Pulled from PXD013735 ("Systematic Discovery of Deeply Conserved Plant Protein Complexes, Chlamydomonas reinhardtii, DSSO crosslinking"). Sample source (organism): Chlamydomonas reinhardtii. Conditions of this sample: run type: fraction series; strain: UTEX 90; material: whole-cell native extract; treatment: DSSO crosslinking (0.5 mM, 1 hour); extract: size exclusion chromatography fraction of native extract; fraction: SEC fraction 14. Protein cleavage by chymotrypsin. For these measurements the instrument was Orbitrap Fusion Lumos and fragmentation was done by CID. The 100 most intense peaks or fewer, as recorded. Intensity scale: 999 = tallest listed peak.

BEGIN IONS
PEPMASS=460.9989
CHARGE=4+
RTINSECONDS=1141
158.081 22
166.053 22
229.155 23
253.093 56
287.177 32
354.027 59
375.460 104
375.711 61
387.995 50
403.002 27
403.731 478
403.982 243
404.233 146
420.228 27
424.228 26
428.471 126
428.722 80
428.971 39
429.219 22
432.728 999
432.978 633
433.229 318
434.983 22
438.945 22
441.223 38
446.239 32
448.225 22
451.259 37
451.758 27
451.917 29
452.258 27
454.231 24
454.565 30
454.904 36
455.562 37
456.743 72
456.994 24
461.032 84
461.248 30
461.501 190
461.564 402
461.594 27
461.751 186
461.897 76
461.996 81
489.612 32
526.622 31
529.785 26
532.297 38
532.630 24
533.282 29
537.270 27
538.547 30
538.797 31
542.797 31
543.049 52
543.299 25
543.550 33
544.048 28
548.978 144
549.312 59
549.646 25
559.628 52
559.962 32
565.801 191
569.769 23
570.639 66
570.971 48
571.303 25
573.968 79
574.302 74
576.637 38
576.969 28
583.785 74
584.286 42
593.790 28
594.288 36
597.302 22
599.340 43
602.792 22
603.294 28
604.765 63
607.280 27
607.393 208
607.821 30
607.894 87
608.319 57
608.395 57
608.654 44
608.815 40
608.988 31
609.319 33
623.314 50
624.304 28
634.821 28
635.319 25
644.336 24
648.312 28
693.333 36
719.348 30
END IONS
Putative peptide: NDQLRREQVERERL
Confidence in the match: strong, 90%
Not ruled out: none
PTMs: none
Elemental formula: C74H129N29O26
Calculated mass: 1839.9664 Da
Error: +0.1 ppm
Bond coverage: 5 of 13
Organism: Chlamydomonas reinhardtii
Fragment matches: y4^2+ = 287.177, y12^4+ = 403.731, y12^4+ isotope = 403.982, y12^4+ 2nd isotope = 404.233, b7-NH3^2+ = 448.225, b7^2+ = 456.743, y8^2+ = 529.785, b13^3+ = 570.639, b13^3+ isotope = 570.971, b13^3+ 2nd isotope = 571.303, b10^2+ = 634.821, b10^2+ isotope = 635.319